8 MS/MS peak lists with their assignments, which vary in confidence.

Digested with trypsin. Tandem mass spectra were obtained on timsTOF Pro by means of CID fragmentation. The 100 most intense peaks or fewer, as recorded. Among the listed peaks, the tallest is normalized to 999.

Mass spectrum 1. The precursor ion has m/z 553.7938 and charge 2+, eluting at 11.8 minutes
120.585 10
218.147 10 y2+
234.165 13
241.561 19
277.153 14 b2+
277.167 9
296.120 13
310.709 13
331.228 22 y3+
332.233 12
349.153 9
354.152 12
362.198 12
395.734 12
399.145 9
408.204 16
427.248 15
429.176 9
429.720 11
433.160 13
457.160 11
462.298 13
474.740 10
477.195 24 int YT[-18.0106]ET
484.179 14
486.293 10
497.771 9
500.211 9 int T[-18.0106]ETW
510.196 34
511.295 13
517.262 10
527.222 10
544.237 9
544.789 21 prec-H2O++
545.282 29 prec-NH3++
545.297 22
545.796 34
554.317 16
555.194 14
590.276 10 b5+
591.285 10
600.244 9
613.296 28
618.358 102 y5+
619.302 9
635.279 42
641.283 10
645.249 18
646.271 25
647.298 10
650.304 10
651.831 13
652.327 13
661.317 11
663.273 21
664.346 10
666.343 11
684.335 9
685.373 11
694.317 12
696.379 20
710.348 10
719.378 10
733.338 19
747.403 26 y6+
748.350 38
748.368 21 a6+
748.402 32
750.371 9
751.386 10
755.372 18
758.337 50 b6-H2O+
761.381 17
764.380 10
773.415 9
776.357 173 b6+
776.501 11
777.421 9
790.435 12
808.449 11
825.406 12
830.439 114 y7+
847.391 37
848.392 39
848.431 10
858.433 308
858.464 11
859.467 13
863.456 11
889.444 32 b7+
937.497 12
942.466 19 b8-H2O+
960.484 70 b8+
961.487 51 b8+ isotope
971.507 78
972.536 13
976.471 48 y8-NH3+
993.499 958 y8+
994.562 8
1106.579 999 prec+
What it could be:
1) IYT[-18.0106]ETWLAK (85%)
2) anything else (15%)
Mods: dehydration on T3 | Molecular formula: C54H79N11O14 | Error: -7.0 ppm | Share of listed intensity explained: 65% | Neutral mass: 1105.573 Da

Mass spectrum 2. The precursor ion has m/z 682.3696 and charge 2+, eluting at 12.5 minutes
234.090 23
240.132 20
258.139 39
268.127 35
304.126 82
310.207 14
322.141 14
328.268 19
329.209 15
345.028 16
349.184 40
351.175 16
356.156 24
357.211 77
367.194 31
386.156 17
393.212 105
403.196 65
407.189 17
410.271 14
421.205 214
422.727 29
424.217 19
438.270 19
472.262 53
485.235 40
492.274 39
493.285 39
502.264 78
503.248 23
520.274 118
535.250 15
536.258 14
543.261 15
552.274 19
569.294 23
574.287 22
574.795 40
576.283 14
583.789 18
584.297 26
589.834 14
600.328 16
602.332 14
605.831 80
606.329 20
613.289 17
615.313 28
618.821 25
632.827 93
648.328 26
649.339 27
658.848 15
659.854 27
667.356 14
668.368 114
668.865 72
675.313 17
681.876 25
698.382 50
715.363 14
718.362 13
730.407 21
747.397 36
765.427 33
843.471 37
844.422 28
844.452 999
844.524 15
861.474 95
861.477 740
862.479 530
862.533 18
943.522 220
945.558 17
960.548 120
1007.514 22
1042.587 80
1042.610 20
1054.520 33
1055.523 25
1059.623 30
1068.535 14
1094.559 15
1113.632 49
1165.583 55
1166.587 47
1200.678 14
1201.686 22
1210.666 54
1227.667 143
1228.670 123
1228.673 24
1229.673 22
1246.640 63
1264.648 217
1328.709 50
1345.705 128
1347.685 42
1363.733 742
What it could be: no confident match
Neutral mass: 1362.725 Da

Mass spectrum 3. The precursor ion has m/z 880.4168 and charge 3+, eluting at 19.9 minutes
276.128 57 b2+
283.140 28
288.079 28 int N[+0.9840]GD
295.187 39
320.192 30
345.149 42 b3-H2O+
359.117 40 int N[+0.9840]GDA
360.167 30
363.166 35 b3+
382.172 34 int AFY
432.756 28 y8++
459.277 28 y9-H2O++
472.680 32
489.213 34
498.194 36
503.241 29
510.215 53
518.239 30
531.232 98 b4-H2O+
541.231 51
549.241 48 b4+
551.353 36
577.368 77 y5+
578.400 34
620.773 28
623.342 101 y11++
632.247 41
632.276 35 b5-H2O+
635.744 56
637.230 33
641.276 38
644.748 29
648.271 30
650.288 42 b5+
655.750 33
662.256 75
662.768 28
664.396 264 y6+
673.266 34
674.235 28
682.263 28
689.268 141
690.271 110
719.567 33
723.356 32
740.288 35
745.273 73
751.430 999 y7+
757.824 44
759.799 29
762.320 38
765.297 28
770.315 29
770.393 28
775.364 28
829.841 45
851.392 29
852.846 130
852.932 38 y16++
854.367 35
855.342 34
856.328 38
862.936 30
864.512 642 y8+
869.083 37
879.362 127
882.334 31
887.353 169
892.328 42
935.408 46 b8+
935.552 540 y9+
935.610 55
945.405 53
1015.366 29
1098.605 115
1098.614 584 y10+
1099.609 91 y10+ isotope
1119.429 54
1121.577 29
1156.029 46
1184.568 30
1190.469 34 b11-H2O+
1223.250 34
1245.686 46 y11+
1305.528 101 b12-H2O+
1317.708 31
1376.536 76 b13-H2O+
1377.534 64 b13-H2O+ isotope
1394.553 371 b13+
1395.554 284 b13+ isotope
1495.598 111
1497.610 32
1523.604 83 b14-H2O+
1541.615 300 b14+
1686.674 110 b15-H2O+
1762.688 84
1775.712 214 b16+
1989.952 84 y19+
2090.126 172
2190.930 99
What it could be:
1) FQSWTNNGTN[+0.9840]GDAFYAISSFVIAK (70%)
2) FQSWTNN[+0.9840]GTNGDAFYAISSFVIAK (10%)
3) anything else (20%)
Neutral mass: 2638.229 Da

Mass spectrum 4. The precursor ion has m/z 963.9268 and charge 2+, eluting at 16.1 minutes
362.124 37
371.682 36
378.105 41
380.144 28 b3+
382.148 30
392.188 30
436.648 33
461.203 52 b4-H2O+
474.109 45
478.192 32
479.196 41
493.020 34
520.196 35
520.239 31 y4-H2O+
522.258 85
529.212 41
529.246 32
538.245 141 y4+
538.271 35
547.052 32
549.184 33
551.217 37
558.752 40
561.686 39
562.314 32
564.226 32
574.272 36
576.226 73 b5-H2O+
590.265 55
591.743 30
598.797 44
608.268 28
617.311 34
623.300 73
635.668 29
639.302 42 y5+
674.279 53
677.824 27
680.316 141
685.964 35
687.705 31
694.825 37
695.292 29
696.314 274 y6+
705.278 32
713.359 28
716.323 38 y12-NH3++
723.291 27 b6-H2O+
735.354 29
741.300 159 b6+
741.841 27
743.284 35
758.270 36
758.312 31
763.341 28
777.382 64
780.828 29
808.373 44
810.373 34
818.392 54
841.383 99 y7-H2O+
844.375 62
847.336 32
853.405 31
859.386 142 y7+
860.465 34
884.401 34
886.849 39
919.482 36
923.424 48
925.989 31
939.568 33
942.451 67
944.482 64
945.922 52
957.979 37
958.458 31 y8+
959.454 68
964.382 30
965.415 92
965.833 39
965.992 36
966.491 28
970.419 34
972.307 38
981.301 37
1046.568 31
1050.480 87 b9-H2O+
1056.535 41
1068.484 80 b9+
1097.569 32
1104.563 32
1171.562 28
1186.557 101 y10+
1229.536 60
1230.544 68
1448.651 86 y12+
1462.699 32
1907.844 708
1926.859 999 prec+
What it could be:
1) EYSVDFDIVYGTP[+15.9949]DYK (45%)
2) anything else (55%)
Neutral mass: 1925.839 Da

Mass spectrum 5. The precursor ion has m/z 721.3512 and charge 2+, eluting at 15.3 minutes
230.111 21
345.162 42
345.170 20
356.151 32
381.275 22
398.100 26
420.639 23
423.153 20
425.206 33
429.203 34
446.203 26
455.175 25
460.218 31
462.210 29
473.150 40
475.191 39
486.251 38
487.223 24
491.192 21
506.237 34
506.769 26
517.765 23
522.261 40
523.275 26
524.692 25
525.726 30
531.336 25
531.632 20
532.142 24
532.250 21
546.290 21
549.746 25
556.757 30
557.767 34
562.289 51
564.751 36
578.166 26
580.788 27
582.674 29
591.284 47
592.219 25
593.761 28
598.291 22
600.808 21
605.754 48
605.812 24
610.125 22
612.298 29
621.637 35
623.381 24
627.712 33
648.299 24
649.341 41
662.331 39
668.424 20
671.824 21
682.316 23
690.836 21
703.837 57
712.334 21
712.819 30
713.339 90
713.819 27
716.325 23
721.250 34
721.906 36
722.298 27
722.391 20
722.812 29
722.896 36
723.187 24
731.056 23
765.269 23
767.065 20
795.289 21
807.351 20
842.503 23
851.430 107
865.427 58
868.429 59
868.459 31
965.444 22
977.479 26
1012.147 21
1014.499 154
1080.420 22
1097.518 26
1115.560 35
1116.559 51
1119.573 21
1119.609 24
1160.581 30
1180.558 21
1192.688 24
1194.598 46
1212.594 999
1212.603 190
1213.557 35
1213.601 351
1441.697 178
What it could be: unknown
Neutral mass: 1440.688 Da

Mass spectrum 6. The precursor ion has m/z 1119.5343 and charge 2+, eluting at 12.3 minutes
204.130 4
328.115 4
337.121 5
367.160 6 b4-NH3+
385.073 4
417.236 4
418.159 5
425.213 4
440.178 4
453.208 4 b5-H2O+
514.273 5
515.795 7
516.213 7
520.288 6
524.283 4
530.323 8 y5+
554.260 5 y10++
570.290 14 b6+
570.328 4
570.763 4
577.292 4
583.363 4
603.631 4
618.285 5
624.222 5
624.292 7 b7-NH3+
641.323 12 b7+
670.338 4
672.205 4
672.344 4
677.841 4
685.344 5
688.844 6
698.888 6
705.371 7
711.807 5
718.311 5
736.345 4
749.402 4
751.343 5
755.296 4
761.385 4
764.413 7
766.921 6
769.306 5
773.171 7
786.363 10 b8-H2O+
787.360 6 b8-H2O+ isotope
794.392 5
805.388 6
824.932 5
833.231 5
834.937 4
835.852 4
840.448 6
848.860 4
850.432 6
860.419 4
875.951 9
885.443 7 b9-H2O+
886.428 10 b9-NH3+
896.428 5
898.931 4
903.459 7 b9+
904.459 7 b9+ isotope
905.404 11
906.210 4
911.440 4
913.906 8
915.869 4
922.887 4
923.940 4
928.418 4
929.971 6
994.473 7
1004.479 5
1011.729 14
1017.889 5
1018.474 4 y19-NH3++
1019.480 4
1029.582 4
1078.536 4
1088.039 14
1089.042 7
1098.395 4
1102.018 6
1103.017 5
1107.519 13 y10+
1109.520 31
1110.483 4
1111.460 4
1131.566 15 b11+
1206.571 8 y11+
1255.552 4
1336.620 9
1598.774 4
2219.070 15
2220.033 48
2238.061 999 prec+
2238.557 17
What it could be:
1) QGPTSVAYVEVNNN[+0.9840]SM[+15.9949]LNVGK (15%)
2) QGPTSVAYVEVN[+0.9840]NNSM[+15.9949]LNVGK (15%)
3) QGPTSVAYVEVNN[+0.9840]NSM[+15.9949]LNVGK (15%)
4) QGPTSVAYVEVNNNSM[+15.9949]LN[+0.9840]VGK (15%)
5) anything else (40%)
Neutral mass: 2237.054 Da

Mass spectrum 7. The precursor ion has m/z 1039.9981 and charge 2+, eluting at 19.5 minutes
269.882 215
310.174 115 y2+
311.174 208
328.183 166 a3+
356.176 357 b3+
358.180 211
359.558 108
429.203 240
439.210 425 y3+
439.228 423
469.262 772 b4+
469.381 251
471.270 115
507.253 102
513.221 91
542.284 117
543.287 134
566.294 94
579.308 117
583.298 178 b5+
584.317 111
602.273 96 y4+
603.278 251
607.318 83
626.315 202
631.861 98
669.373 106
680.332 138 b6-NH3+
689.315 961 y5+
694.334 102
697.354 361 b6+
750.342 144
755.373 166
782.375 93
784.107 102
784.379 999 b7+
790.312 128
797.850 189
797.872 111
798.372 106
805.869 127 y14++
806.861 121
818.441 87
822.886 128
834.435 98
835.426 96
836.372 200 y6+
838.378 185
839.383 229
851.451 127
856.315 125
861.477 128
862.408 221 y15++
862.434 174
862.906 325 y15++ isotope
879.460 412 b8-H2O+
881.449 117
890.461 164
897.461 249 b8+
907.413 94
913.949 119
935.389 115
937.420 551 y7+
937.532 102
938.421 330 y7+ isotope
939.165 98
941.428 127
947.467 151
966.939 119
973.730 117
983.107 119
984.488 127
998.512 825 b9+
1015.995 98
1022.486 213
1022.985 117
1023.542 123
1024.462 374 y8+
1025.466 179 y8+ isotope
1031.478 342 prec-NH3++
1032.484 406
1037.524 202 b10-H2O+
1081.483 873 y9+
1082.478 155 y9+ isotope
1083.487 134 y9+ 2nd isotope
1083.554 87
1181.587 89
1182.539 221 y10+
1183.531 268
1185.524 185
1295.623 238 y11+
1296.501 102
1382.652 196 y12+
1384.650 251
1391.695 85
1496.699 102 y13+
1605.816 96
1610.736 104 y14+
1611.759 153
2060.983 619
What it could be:
1) [+27.9949]-IDVLNNSLTGSTFSYEYK (90%)
Mods: formylation on the N-terminus | Molecular formula: C93H139N21O33 | Error: -1.3 ppm | Share of listed intensity explained: 51% | Neutral mass: 2077.982 Da

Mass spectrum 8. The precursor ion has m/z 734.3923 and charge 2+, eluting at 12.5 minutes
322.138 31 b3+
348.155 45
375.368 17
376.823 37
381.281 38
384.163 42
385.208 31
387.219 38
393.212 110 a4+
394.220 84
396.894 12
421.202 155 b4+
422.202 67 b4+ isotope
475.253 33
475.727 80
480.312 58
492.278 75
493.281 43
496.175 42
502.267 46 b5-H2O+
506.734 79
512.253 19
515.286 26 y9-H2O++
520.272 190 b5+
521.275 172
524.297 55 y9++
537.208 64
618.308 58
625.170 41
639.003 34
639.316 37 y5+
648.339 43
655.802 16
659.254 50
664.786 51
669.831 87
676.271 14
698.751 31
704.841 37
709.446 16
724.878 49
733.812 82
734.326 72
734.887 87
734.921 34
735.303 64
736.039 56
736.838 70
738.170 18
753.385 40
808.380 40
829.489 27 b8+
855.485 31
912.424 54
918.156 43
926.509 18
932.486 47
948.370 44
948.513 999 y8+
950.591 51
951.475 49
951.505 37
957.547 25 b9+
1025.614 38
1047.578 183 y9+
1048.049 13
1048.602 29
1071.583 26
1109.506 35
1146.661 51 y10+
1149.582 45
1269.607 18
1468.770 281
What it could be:
1) YSAVVPVIQYNKS (75%)
2) anything else (25%)
Neutral mass: 1466.770 Da